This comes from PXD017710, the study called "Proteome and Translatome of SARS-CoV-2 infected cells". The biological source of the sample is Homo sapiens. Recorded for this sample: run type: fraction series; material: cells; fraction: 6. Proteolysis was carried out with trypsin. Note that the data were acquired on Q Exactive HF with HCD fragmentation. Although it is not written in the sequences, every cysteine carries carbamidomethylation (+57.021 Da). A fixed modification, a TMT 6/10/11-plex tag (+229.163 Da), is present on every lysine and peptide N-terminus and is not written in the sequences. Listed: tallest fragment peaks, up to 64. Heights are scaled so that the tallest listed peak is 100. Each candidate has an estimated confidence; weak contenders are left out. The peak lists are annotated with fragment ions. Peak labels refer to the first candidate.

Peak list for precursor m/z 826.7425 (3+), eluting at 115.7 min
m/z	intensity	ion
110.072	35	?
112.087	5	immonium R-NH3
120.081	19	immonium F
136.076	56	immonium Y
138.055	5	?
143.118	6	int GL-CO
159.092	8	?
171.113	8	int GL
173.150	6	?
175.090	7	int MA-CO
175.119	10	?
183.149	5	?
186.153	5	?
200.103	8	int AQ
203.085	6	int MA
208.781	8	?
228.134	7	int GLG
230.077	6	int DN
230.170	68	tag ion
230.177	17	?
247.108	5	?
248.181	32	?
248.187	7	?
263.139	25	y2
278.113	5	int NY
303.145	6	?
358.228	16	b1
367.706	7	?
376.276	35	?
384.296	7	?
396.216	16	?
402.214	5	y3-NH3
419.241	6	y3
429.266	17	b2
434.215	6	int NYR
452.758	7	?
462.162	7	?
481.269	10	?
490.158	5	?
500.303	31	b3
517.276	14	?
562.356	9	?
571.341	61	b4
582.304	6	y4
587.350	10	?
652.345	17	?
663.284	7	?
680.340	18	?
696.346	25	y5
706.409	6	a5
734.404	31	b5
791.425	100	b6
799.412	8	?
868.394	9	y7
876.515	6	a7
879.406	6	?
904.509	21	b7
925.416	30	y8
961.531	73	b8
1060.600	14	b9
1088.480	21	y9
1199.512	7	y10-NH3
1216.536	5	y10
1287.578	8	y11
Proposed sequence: QAAAYGLGVMAQYGGDNYRPF
Estimated confidence: 99%
Modified residues: only the fixed ones
Calculated monoisotopic mass: 2477.2001 Da
Explained intensity: 69%
Observed mass: 2477.206 Da
Cleavage: one end was not made by the enzyme
Residues the ladder does not order: G15-D16, P20-F21